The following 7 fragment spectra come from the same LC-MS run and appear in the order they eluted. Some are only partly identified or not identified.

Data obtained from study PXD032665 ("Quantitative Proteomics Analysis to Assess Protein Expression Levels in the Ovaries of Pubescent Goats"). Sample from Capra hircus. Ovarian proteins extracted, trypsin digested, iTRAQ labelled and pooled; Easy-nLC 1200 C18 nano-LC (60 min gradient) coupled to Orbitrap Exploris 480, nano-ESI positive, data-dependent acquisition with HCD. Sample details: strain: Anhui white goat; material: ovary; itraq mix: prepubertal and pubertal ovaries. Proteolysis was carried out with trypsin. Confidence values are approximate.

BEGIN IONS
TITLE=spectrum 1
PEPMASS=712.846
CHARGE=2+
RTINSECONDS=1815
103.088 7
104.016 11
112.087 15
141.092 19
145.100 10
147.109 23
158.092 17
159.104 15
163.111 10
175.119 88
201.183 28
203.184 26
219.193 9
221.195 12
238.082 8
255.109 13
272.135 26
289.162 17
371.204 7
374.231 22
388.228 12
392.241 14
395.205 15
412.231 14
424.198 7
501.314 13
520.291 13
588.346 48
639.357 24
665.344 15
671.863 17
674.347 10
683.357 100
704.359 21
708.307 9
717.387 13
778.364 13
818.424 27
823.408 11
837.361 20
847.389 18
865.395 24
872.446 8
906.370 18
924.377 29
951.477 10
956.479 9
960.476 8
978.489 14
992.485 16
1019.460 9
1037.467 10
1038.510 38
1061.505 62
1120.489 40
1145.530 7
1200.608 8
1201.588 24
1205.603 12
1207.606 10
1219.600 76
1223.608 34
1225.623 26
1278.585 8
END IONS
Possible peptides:
* [iTRAQ8plex]-C[Carbamidomethyl]C[Carbamidomethyl]T[Dehydrated]ESLVNR (confidence 0.90)
Mods: an iTRAQ 8-plex tag on the N-terminus, carbamidomethylation on C1, carbamidomethylation on C2 and dehydration on T3
Theoretical neutral mass: 1423.6855 Da
Share of listed intensity explained: 27%
Fragment annotation:
175.119: y1
588.346: y5
924.377: b5
272.135: y2-NH3
837.361: b4
906.370: b5-H2O
289.162: y2
158.092: y1-NH3
112.087: immonium R-NH3
717.387: y6
501.314: y4
388.228: y3
1037.467: b6
1019.460: b6-H2O
708.307: b3
371.204: y3-NH3

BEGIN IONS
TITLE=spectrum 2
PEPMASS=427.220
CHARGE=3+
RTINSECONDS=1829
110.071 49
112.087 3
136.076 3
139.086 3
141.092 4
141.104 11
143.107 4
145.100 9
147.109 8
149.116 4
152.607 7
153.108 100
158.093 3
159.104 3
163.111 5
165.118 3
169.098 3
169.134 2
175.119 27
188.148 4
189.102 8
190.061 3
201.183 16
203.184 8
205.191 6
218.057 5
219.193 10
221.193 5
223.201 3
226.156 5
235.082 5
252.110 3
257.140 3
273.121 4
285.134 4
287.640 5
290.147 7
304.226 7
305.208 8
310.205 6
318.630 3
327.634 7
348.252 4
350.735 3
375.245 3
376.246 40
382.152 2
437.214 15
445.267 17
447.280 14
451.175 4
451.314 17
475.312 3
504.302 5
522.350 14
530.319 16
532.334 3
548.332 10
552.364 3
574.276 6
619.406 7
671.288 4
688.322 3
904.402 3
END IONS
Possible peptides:
* [iTRAQ8plex]-AS[Dehydrated]FNHFDR (confidence 0.90)
Mods: an iTRAQ 8-plex tag on the N-terminus and dehydration on S2
Theoretical neutral mass: 1278.6412 Da
Share of listed intensity explained: 33%
Fragment annotation:
110.071: immonium H
376.246: b1
175.119: y1
445.267: b2
437.214: y3
290.147: y2
574.276: y4
287.640: y4^2
348.252: a1
273.121: y2-NH3
671.288: y5-NH3
158.093: y1-NH3
904.402: y7
112.087: immonium R-NH3
688.322: y5

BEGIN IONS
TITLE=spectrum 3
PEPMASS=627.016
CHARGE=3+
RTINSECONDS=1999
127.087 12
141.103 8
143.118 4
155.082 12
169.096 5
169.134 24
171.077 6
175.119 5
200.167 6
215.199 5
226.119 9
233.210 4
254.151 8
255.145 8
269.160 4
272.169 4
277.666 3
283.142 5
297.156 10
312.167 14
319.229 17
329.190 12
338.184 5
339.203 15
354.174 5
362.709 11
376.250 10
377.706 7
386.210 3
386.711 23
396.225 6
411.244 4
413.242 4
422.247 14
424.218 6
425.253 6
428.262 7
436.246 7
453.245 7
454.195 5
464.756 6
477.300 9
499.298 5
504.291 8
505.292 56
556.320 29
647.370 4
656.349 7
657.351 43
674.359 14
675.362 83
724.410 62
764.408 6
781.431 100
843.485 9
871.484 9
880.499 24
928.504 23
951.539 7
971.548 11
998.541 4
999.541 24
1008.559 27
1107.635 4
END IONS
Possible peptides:
* [iTRAQ8plex]-GEPSPVGAVGPAGAVGPR (confidence 0.75)
Fragment annotation:
781.431: y9
675.362: b4
724.410: y8
657.351: b4-H2O
556.320: y6
1008.559: y12
880.499: y10
999.541: b8
928.504: b7
312.167: y3-NH3
127.087: int GP-CO
155.082: int GP
329.190: y3
971.548: a8
362.709: y8^2
297.156: int PAGA
843.485: a6
226.119: int GPA
871.484: b6
141.103: int PA-CO
254.151: int PVG
255.145: y2-NH3
453.245: int PAGAVG
428.262: y4
951.539: y11
764.408: y9-NH3
396.225: int PAGAV
283.142: int GPAG
169.096: int PA
499.298: y5
175.119: y1
272.169: y2
1107.635: y13
647.370: a4

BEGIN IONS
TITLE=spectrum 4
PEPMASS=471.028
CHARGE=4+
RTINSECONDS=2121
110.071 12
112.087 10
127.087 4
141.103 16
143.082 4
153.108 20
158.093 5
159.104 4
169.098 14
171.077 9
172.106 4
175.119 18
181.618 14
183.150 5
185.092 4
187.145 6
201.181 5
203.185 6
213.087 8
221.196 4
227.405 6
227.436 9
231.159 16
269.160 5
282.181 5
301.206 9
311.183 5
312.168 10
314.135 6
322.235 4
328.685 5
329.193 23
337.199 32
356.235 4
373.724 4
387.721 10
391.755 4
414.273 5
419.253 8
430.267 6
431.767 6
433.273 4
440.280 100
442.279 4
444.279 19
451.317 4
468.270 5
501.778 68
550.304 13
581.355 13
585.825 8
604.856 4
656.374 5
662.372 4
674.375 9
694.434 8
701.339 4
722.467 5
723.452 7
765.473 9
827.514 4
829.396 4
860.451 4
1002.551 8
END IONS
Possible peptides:
* [iTRAQ8plex]-RPDTLDPALLRPGR (confidence 0.99)
Mods: an iTRAQ 8-plex tag on the N-terminus
Theoretical neutral mass: 1880.0899 Da
Share of listed intensity explained: 67%
From protein: Proteasome 26S subunit, ATPase 6 (PSMC6, A0A8C2PIN2)
Taxon: Capra hircus
Fragment annotation:
440.280: y8^2
501.778: b6^2
337.199: b3^2
329.193: y3
175.119: y1
231.159: b1^2
141.103: int PA-CO
169.098: int PA
581.355: y5-NH3
550.304: b7^2
387.721: b4^2
112.087: immonium R-NH3
312.168: y3-NH3
765.473: y7-NH3
694.434: y6-NH3
585.825: b8^2
1002.551: b6
213.087: int PD
314.135: int PDT
431.767: y8-NH3^2
158.093: y1-NH3
656.374: b3-NH3
468.270: y4-NH3
328.685: b3-NH3^2
282.181: int PAL
311.183: y3-H2O
185.092: int PD-CO
604.856: y11^2
356.235: y6^2
662.372: y12^2
391.755: y7^2

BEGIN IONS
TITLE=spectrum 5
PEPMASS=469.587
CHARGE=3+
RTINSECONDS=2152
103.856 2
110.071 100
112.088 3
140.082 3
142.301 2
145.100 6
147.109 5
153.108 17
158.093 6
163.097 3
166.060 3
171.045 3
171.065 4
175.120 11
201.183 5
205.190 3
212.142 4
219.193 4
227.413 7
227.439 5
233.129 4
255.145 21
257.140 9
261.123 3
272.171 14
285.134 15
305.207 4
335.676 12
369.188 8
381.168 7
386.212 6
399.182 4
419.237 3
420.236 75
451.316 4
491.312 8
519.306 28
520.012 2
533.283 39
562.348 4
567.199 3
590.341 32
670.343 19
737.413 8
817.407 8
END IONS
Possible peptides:
* [iTRAQ8plex]-DVAFHFNPR (confidence 0.99)
Mods: an iTRAQ 8-plex tag on the N-terminus
Theoretical neutral mass: 1405.7409 Da
Share of listed intensity explained: 80%
Fragment annotation:
110.071: immonium H
420.236: b1
533.283: y4
590.341: b3
519.306: b2
255.145: y2-NH3
670.343: y5
285.134: int FH
272.171: y2
335.676: y5^2
175.120: y1
257.140: int FH-CO
737.413: b4
369.188: y3-NH3
817.407: y6
491.312: a2
386.212: y3
158.093: y1-NH3
562.348: a3
112.088: immonium R-NH3

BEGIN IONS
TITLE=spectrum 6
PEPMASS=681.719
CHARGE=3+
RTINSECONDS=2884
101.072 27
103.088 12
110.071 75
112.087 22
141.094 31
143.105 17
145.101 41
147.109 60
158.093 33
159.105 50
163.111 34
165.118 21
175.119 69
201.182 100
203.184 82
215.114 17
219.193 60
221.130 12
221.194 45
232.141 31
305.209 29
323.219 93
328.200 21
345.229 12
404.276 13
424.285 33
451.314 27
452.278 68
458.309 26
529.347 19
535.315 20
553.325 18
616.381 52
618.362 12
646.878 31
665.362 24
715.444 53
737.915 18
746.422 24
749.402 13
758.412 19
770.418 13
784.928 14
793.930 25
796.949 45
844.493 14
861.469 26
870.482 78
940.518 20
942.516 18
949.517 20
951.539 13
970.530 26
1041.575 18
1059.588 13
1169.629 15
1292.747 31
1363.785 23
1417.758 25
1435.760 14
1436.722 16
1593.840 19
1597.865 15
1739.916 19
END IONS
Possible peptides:
* [iTRAQ8plex]-FRFTQAGSEVSALLGR (confidence 0.90)
Mods: an iTRAQ 8-plex tag on the N-terminus
Theoretical neutral mass: 2042.1216 Da
Share of listed intensity explained: 31%
From protein: ATP synthase subunit beta (ATP5F1B, A0A8C2SEU8)
Taxon: Capra hircus
Fragment annotation:
175.119: y1
452.278: b1
715.444: y7
616.381: y6
158.093: y1-NH3
424.285: a1
232.141: y2
101.072: immonium Q
970.530: y10-H2O
458.309: y4
1417.758: y14-H2O
112.087: immonium R-NH3
328.200: y3-NH3
529.347: y5
1041.575: y11-H2O
215.114: y2-NH3
1169.629: y12-H2O
844.493: y8
1435.760: y14
1059.588: y11
345.229: y3

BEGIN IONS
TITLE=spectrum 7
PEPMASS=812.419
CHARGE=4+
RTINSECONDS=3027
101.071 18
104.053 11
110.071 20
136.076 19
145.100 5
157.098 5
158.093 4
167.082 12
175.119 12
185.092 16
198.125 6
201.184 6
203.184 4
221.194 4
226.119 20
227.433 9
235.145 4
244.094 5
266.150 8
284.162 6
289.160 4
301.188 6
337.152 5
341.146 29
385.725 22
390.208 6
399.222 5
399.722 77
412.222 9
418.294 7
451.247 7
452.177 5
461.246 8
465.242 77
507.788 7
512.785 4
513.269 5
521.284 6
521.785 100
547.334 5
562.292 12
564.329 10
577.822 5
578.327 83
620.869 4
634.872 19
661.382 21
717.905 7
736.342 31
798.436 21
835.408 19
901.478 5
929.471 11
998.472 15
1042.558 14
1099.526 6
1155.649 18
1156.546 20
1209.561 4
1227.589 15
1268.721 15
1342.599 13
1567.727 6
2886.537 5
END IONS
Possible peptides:
* [iTRAQ8plex]-LENHMLLLPSVQPQDAGTYVC[Propionamide]TATNR (confidence 0.90)
Mods: an iTRAQ 8-plex tag on the N-terminus and propionamide on C21
Theoretical neutral mass: 3245.6480 Da
Share of listed intensity explained: 87%
Fragment annotation:
521.785: b6^2
578.327: b7^2
399.722: b4^2
465.242: b5^2
736.342: y6
341.146: int PQD
798.436: b4
661.382: b3
226.119: int QP
1156.546: y10
110.071: immonium H
835.408: y7
136.076: immonium Y
634.872: b8^2
101.071: immonium Q
1155.649: b7
185.092: int PS
998.472: y8
1268.721: b8
1227.589: y11
1042.558: b6
1342.599: y12
175.119: y1
167.082: int PS-H2O
562.292: y5
104.053: immonium M
929.471: b5
266.150: int PSV-H2O
461.246: y4
717.905: b10-H2O^2
418.294: b1
390.208: y3
1567.727: y14
284.162: int PSV
1099.526: y9
198.125: int QP-CO
513.269: b6-NH3^2
901.478: a5
244.094: int EN
157.098: int PS-CO
547.334: b2
158.093: y1-NH3
289.160: y2
512.785: b6-H2O^2
1209.561: y11-H2O